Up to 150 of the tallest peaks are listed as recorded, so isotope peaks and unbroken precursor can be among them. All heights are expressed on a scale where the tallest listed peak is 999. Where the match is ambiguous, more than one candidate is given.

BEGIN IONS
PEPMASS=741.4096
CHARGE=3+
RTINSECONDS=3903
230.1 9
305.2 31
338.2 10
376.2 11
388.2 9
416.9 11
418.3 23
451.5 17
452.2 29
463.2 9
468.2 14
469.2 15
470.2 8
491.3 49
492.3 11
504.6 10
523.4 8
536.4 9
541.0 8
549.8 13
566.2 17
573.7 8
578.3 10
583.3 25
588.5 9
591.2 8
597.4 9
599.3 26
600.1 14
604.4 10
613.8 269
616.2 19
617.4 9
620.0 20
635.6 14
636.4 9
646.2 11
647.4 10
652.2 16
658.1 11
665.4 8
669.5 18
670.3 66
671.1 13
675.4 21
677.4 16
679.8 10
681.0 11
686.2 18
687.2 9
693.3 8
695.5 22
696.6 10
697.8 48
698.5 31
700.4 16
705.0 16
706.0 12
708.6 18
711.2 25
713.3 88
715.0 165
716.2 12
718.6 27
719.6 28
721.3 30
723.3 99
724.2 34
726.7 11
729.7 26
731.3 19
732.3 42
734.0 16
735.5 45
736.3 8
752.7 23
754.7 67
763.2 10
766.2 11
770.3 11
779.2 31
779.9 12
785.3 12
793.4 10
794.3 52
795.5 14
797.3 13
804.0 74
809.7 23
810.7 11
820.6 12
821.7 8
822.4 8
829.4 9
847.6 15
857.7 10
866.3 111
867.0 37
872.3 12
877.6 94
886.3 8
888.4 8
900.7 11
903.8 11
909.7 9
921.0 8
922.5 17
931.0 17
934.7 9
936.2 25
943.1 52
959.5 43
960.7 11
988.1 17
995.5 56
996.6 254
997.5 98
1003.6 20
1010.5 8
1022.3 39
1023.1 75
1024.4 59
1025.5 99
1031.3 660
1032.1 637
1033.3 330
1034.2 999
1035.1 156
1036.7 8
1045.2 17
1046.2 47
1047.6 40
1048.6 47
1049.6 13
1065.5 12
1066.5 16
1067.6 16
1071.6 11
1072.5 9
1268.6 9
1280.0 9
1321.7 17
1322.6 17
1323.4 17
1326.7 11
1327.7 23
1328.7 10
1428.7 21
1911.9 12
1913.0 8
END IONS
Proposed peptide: (tmtpro)-GESSEK(tmtpro)PAIVFMYR
Confidence: 99%
Molecular formula: C88[13C]14H162N20[15N]4O28S; Bonds covered: 9 of 13; Protein match: Inactive tyrosine-protein kinase PEAK1 (PEAK1, Q9H792); Residues: 979-992; Protein's organism: Homo sapiens; Measured neutral mass: 2221.207 Da
Peak identities: 996.6: y8 | 1428.7: y9 +K(tmtpro) | 715.0: y9(2+) | 866.3: y12(2+) +SSE | 491.3: b2 +(tmtpro)-GE | 794.3: b5 +SSE | 613.8: b6(2+) +K(tmtpro) | 697.8: b8(2+) +PA | 754.7: b9(2+) +I | 804.0: b10(2+) +V | 877.6: b11(2+) +F | 943.1: b12(2+) +M | 1024.4: b13(2+) +Y | 452.2: y3-17 | 599.3: y4-17 | 735.5: parent-18(3+) | 492.3: b2 13C | 795.5: b5 13C | 997.5: y8 13C

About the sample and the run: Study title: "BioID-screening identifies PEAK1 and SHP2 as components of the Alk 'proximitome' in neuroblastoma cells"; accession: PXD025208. Sampled organism(s): Homo sapiens. Sample conditions: strain: neuroblastoma cell line expressing inducible ALK-BirA*; material: cells; extract: streptavidin pull-down of biotinylated proteins. The protein sample was treated with trypsin for digestion. Instrument and fragmentation method: Orbitrap Fusion Lumos, CID. Expect fragment mass errors of up to 0.5 m/z.